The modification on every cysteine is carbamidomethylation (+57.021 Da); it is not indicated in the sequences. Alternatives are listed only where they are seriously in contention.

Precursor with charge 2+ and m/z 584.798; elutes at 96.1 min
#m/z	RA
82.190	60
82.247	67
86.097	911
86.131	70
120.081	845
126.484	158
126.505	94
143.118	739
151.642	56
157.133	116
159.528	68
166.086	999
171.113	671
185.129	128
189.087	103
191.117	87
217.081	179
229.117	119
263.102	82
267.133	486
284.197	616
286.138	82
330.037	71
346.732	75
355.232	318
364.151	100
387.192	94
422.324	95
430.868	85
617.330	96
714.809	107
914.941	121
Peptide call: AVLAFDGLDTF - 99%
PTMs: none | Chemical formula: C55H81N11O17 | Monoisotopic mass: 1167.5812 Da | Cleavages seen: 6 of 10 | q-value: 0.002 | Source protein: Beta-mannosidase B (SMACR_01576, A0A8S8ZWR7) | Observed mass: 1167.581 Da
Explained peaks: 86.097 is immonium L/I, 120.081 is immonium F, 143.118 is a2+, 157.133 is int(LA-CO), 166.086 is y1+, 171.113 is b2+, 185.129 is int(LA), 189.087 is int(DT-CO), 217.081 is int(DT), 229.117 is int(LD), 263.102 is int(FD), 267.133 is y2+, 284.197 is b3+, 286.138 is int(DGL), 355.232 is b4+, 364.151 is y3-H2O+, 617.330 is b6+

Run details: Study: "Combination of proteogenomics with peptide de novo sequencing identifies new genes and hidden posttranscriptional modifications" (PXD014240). Source organism: Sordaria macrospora. Recorded for this sample: strain: R19027 (wild type); genotype: wild type; genome: PRJNA391581; material: mycelium; time: 7 days; medium: BMM liquid medium; method: trypsin digestion, pH 8. Digestion was done with trypsin.